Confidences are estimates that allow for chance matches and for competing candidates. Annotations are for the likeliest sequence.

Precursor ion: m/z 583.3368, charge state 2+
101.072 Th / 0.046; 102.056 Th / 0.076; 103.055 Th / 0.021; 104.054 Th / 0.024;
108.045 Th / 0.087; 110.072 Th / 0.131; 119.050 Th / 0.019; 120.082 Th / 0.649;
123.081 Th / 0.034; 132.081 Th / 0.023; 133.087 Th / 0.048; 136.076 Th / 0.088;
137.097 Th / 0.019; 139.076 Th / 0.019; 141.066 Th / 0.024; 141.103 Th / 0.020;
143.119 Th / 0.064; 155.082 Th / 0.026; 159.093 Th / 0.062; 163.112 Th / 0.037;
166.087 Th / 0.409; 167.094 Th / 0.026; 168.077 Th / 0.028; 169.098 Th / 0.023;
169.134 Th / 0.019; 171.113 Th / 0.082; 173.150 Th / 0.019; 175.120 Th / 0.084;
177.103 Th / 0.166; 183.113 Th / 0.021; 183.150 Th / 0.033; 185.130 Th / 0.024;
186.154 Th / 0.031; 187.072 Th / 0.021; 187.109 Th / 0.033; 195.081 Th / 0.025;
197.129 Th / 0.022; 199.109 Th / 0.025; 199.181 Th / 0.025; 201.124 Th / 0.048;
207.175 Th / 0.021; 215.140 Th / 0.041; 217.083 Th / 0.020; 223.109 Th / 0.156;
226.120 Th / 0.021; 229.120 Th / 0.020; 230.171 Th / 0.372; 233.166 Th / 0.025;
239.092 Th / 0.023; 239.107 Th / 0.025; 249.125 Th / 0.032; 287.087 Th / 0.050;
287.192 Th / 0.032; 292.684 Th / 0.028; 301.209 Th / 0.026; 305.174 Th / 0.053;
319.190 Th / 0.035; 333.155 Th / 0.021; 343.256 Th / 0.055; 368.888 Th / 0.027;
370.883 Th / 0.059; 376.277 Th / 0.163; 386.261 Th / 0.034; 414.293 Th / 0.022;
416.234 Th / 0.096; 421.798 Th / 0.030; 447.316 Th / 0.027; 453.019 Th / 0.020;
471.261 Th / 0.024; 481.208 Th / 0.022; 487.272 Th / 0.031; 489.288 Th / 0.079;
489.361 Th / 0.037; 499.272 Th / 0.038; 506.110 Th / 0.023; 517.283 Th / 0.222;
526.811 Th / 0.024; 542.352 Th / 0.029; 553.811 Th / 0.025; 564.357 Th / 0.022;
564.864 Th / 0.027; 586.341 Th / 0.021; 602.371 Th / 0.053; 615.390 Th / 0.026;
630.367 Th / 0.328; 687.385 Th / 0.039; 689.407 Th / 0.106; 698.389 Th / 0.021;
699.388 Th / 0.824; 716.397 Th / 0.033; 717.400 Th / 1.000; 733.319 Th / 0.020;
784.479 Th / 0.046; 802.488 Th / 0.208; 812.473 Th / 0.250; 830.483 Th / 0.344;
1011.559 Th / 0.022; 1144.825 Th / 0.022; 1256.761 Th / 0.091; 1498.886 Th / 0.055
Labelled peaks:
166.087  y(1) +F
223.109  y(2) +G
287.192  b(1) +(tmt)-G
416.234  b(2) +E
517.283  b(3) +T
630.367  b(4) +L
717.400  b(5) +S
830.483  b(6) +L
499.272  b(3)-H2O
699.388  b(5)-H2O
812.473  b(6)-H2O
489.288  a(3)
602.371  a(4)
689.407  a(5)
802.488  a(6)
143.119  int. IG-CO
171.113  int. IG
183.113  int. LS-H2O
197.129  int. TL-H2O
201.124  int. LS
215.140  int. TL
102.056  immonium E
120.082  immonium F
230.171  cleaved tag
ID: (tmt)-GETLSLIGF (high, 99%)
Monoisotopic mass: 1164.6593 Da | Intensity explained: 66% | Cleavages seen: 8 of 8 | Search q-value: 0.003 | From protein: DNA-binding protein HU family (hupB2, Q0K5I0) | Location: 40-48 | Observed mass: 1164.659 Da | Termini: one end was not made by the enzyme

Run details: Material from Cupriavidus necator H16 was analysed. Conditions of this sample: strain: H16; material: cells. The peptides result from digestion with trypsin. Which instrument? Q Exactive. The peak lists were processed by MaxQuant, which moves fragments of known charge to their 1+ m/z.